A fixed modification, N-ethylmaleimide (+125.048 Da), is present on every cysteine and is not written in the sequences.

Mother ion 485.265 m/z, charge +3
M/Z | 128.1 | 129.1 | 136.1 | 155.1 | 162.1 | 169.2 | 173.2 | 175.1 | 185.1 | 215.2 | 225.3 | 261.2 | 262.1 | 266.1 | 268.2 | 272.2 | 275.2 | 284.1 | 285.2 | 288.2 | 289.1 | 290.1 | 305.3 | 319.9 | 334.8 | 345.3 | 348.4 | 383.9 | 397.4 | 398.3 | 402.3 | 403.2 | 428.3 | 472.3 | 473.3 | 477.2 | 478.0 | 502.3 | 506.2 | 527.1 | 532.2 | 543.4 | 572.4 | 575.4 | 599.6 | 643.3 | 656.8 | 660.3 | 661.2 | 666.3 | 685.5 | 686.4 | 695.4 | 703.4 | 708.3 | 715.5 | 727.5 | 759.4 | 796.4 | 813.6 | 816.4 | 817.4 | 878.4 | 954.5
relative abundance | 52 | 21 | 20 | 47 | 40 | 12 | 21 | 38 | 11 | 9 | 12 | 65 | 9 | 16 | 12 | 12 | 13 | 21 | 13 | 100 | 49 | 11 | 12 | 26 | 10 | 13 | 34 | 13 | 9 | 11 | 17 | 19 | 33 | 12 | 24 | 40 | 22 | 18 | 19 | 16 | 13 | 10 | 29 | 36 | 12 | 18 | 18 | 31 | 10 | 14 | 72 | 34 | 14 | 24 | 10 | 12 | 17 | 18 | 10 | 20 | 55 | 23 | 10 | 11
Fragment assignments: y1 +R = 175.1, y2 +L = 288.2, y3 +D = 403.2, y4 +E = 532.2, y5 +Q = 660.3, y6 +V = 759.4, y7 +G = 816.4, y8(2+) +H = 477.2, y9(2+) +V = 527.1, b3 +(+26.02)-VYI = 402.3, b5(2+) +VH = 319.9, b6 +G = 695.4, b6(2+) = 348.4, y5-NH3 = 643.3, a2 = 261.2, imm. Y = 136.1, y5 M+1 = 661.2, y7 M+1 = 817.4
Match: (+26.02)-VYIVHGVQEDLR
Match probability: 85%
Monoisotopic mass: 1452.7725 Da
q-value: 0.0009
Precursor neutral mass: 1452.773 Da
Residues whose order the peaks leave open: V1-I3

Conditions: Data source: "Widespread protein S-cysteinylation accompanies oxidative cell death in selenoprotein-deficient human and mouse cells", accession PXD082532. The study covers Homo sapiens and Mus musculus. Sample details: extract: in-gel tryptic digest. For digestion, trypsin was used. Setup: Orbitrap Fusion Lumos, HCD. Fragment m/z values are accurate only to about 0.5.